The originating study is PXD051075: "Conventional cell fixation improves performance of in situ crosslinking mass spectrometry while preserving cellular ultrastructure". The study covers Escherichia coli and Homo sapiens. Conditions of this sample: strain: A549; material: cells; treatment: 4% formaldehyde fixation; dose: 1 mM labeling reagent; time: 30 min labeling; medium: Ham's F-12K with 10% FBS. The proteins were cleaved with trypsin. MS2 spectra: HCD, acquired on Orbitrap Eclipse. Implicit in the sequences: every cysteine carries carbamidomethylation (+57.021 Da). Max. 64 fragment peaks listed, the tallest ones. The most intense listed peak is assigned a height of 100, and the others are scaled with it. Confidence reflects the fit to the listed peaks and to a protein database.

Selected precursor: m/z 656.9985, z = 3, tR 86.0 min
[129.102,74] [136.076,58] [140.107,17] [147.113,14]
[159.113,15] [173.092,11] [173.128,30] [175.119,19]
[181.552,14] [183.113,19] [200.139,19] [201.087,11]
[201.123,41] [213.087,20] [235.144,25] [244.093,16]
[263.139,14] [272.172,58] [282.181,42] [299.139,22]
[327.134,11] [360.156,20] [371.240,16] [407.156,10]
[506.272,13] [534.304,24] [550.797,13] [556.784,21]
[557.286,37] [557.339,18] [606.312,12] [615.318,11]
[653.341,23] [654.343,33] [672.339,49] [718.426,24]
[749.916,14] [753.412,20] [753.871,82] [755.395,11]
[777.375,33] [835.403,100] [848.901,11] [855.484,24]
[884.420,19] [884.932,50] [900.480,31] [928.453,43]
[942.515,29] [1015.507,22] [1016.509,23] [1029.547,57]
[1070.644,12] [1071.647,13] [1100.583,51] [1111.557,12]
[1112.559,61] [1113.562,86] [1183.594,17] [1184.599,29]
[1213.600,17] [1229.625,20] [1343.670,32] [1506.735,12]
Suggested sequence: ISVYYNEASSHK[Propionyl]YVPR (very likely)
Chemical formula: C90H133N23O27
Mass error: -0.2 ppm
Explained intensity: 58%
Bonds covered: 15 of 15
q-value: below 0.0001
Protein match: Tubulin beta-3 chain (TUBB3, Q13509)
Position in protein: 47-62
Taxon: Homo sapiens
Measured neutral mass: 1967.974 Da
Peak assignments: y1 175.119 | y2 272.172 | y3 371.240 | y4 534.304 | y5 718.426 | y6 855.484 | y7 942.515 | y8 1029.547 | y9 1100.583 | y9^2 550.797 | y10 1229.625 | y10^2 615.318 | y11 1343.670 | y11^2 672.339 | y12 1506.735 | y12^2 753.871 | y13^2 835.403 | y14^2 884.932 | y15^2 928.453 | b2 201.123 | y8-18^2 506.272 | y10-18^2 606.312 | b2-18 183.113 | b3-18 282.181 | a2 173.128 | EA-28 internal 173.092 | EA internal 201.087 | VY-28 internal 235.144 | NE internal 244.093 | VY internal 263.139 | YY-28 internal 299.139 | YY internal 327.134 | YNE internal 407.156 | Y immonium 136.076